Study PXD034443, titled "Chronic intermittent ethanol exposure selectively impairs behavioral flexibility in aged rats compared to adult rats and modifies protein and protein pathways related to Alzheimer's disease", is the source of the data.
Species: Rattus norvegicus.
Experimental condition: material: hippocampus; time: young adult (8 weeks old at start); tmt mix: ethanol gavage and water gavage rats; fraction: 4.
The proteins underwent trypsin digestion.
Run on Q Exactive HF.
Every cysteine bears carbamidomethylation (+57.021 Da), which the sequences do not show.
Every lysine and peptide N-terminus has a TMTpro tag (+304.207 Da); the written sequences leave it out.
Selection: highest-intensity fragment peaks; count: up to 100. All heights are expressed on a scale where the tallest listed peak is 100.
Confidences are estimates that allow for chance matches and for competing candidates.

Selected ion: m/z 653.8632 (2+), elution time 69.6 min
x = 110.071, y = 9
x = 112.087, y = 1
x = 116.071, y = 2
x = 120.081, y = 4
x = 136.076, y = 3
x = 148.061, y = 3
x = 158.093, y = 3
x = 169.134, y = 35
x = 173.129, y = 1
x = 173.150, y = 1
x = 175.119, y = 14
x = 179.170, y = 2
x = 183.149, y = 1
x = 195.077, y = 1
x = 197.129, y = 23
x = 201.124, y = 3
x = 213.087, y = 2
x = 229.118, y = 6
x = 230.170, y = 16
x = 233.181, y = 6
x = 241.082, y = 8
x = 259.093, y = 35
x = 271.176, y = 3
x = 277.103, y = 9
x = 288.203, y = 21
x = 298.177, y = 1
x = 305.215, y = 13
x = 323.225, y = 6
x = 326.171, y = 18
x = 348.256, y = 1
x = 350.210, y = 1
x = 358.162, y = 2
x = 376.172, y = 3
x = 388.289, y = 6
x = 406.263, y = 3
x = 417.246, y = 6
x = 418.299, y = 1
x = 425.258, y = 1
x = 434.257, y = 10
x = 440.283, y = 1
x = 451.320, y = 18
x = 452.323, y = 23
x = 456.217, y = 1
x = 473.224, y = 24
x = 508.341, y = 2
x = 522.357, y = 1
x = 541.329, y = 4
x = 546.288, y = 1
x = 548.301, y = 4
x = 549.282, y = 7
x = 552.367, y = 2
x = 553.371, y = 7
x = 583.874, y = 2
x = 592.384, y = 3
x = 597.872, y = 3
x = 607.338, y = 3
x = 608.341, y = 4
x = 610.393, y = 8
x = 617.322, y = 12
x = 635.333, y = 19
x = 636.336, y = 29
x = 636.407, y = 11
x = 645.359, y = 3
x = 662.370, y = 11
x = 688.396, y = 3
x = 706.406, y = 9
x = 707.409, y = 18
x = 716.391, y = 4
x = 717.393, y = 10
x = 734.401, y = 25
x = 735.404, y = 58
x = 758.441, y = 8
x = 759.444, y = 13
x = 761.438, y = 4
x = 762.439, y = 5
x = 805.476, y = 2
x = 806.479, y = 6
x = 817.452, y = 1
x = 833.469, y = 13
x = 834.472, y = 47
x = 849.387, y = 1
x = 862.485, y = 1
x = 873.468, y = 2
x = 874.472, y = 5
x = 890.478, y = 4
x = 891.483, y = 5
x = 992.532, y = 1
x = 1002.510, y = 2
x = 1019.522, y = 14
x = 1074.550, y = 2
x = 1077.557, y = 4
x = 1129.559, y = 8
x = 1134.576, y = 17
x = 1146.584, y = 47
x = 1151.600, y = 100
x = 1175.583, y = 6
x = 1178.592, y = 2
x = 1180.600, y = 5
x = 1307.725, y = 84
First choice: EDLVEEIR - 90%
Modifications: only the fixed ones
Molecular formula: C50[13C]7H96N12[15N]2O20
Theoretical neutral mass: 1305.7101 Da
Mass error: +1.3 ppm
Matched intensity: 13%
Backbone bonds with an ion: 7 of 7
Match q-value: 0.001
Order not shown by the fragments: none
Explained peaks: 175.119: y1; 288.203: y2; 417.246: y3; 546.288: y4; 645.359: y5; 758.441: y6; 873.468: y7; 434.257: b1; 549.282: b2; 662.370: b3; 761.438: b4; 890.478: b5; 1019.522: b6; 158.093: y1-NH3; 271.176: y2-NH3; 406.263: a1; 862.485: a5; 112.087: immonium R-NH3; 305.215: intact tag